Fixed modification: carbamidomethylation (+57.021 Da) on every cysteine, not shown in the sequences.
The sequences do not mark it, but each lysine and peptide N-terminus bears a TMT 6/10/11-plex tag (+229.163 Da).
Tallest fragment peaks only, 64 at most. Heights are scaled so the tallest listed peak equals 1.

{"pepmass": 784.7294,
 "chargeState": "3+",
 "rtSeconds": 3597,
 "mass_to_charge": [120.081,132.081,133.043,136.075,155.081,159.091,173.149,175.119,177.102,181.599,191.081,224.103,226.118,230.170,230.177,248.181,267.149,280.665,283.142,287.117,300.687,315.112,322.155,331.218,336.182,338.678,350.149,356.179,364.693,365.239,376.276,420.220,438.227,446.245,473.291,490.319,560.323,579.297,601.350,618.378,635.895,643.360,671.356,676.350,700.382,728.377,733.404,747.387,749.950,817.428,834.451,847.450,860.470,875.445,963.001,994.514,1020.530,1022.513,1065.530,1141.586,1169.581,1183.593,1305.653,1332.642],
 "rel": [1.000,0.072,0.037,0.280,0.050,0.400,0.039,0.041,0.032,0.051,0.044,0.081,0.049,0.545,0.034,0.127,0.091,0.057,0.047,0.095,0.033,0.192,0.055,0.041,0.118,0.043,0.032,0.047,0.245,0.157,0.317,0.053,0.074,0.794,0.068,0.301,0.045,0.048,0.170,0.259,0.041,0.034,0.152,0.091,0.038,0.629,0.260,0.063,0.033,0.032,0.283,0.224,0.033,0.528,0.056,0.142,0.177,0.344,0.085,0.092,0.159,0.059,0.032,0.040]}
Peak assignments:
376.276: y1 +K
490.319: y2 +N
618.378: y3 +Q
733.404: y4 +D
834.451: y5 +T
1020.530: y6 +W
1183.593: y7 +Y
331.218: b1 +T
446.245: b2 +D
671.356: b4 +PQ
728.377: b5 +G
875.445: b6 +F
1022.513: b7 +F
1169.581: b8 +F
1332.642: b9 +Y
473.291: y2-NH3
601.350: y3-NH3
817.428: y5-NH3
643.360: a4
700.382: a5
847.450: a6
994.514: a7
1141.586: a8
226.118: internal PQ
283.142: internal PQG
322.155: internal YW-CO
350.149: internal YW
120.081: Imm-F
136.075: Imm-Y
159.091: Imm-W
230.170: tag ion
Match: TDPQGFFFYWTDQNK (0.99)
Modifications: only the fixed ones | Calculated mass: 2351.1628 Da | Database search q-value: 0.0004 | Species: Rattus norvegicus | Order not fixed by the main ion series: P3-Q4

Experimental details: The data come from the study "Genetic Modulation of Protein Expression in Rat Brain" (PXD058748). Taxonomy: Rattus norvegicus. Conditions of this sample: material: whole brain. Proteolytic enzyme: trypsin. For these measurements the instrument was Orbitrap Fusion and fragmentation was done by HCD.